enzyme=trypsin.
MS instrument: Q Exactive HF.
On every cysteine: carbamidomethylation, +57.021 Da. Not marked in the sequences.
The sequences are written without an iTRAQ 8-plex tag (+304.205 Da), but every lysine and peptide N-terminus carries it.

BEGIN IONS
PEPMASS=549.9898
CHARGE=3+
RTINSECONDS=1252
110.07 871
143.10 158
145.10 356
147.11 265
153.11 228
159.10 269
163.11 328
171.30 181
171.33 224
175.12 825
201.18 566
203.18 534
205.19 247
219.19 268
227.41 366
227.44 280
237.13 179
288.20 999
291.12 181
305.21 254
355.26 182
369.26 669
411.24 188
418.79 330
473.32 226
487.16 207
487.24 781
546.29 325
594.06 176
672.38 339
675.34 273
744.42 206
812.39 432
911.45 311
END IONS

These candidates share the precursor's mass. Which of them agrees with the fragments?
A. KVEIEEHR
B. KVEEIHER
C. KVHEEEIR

C - KVHEEEIR.

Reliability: almost certain
Peak identities: y1 175.12, y2 288.20, y4 546.29, y5 675.34, y6 812.39, y7 911.45, b1^2 369.26, b2^2 418.79, b6-NH3^2 672.38, int. VH 237.13, imm(H) 110.07